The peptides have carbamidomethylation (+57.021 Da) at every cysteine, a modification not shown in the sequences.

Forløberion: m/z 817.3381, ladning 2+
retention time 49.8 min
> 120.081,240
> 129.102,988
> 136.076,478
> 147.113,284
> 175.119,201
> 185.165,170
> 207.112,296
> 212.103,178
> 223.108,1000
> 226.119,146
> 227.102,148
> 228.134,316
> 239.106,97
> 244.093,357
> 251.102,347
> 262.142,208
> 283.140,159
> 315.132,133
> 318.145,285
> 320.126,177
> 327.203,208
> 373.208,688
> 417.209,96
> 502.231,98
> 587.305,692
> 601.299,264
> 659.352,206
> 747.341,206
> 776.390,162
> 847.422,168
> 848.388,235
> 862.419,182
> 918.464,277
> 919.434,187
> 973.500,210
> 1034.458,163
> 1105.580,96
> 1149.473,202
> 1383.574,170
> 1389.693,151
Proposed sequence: SYSFDDATCPIDDK
Match probability: 99%
Other candidates: none found
PTMs: only the fixed ones; Calculated monoisotopic mass: 1632.6614 Da; Share of listed intensity explained: 51%; Source protein: Glucosylceramidase (PANT1444_LOCUS3493, A0A7S0E3W1); Position in protein: 122-135; Organism: Phaeocystis antarctica; Precursor neutral mass: 1632.662 Da; Residues the ladder does not order: S1-Y2, S3-F4, P10-D12
Ion assignments: a2 at 223.11, y1-H2O at 129.10, y5 at 587.31, immonium Y at 136.08, b2 at 251.10, y1 at 147.11, immonium F at 120.08, y7 at 848.39, y2 at 262.14, y6 at 747.34, y10 at 1149.47, y8 at 919.43, b3-H2O at 320.13, y12 at 1383.57, y9 at 1034.46

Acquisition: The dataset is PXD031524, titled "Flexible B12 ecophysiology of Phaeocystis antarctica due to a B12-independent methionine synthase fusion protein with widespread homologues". Material from Phaeocystis antarctica was analysed. Proteins were cut into peptides with trypsin. MS used: Q Exactive.